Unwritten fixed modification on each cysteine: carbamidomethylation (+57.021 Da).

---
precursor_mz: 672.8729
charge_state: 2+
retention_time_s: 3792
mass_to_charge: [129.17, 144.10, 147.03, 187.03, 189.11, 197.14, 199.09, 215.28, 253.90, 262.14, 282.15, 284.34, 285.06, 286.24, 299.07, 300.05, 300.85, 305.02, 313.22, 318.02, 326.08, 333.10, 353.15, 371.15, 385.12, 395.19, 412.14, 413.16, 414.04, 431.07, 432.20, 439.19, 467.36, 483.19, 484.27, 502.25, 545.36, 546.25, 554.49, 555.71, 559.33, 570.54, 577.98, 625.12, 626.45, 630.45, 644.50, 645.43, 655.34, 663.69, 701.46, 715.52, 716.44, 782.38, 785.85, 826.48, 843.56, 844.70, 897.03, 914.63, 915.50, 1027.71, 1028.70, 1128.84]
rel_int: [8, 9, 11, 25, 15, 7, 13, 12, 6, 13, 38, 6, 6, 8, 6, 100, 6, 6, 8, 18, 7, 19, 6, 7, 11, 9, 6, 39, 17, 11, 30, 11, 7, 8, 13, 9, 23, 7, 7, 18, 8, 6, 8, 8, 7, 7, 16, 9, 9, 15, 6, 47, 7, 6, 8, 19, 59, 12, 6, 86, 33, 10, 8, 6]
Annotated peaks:
| m/z | ion |
|---|---|
| 147.03 | y1 |
| 262.14 | y2 |
| 333.10 | y3 |
| 432.20 | y4 |
| 545.36 | y5 |
| 644.50 | y6 |
| 715.52 | y7 |
| 843.56 | y8 |
| 914.63 | y9 |
| 1027.71 | y10 |
| 1128.84 | y11 |
| 318.02 | b3 |
| 431.07 | b4 |
| 502.25 | b5 |
| 630.45 | b6 |
| 701.46 | b7 |
| 129.17 | y1-H2O |
| 626.45 | y6-H2O |
| 826.48 | y8-NH3 |
| 199.09 | b2-H2O |
| 300.05 | b3-H2O |
| 413.16 | b4-H2O |
| 484.27 | b5-H2O |
| 782.38 | b8-H2O |
| 189.11 | a2 |
| 663.69 | parent-H2O^2 |
| 546.25 | y5 13C |
| 716.44 | y7 13C |
| 844.70 | y8 13C |
| 915.50 | y9 13C |
| 1028.70 | y10 13C |
Putative peptide: DTTLAQAVIVADK (99%)
PTMs: none | Molecular formula: C58H101N15O21 | Monoisotopic mass: 1343.7296 Da | Precursor error: +1.2 ppm | Explained intensity: 68% | Bond coverage: 11 of 12 | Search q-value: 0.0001 | Protein match: Phosphate-specific transport system accessory protein PhoU (phoU, A0A1S1P8I1) | Species: Methylorubrum extorquens | Residues whose order the peaks leave open: D1-T2

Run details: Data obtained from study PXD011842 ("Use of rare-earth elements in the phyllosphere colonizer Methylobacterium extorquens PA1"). Sample source (organism): Methylorubrum extorquens PA1. Experimental condition: strain: PA1; material: bacterial cells; setting: in planta (Arabidopsis thaliana phyllosphere). Protease used: trypsin. Precursors were fragmented using HCD; instrument: Orbitrap Fusion. Fragment tolerance: 0.5 m/z.